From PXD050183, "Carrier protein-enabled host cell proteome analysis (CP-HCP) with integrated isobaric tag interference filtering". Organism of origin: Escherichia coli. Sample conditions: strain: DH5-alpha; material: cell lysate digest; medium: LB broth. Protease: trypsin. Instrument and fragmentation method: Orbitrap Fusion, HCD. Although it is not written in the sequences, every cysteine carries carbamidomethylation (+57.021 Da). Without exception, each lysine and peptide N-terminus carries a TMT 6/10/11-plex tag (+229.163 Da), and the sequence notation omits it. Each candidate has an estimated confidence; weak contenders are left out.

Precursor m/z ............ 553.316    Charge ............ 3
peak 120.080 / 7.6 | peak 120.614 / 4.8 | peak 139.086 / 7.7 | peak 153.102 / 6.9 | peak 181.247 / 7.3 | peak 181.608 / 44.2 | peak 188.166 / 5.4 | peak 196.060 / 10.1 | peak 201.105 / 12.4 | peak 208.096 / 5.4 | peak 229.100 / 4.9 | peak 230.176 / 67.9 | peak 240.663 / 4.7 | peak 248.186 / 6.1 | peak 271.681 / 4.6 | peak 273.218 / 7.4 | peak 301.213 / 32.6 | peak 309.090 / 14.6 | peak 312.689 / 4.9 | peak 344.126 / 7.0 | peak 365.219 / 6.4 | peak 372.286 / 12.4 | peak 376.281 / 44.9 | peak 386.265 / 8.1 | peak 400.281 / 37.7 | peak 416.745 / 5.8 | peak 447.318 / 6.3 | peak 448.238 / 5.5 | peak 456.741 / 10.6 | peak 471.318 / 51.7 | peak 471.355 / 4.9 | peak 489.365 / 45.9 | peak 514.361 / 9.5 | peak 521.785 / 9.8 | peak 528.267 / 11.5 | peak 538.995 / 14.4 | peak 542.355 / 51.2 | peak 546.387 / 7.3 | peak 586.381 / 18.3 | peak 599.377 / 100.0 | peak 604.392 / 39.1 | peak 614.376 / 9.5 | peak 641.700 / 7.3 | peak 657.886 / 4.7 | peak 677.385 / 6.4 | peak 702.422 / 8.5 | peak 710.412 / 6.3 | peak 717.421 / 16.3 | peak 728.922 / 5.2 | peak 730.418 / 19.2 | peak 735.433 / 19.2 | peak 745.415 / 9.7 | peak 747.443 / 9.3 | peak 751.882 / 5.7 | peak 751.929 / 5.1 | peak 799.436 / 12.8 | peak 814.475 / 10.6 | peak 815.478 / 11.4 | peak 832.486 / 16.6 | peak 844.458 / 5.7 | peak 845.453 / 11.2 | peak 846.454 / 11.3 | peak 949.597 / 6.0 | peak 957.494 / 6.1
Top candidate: no reliable match
Measured neutral mass: 1656.926 Da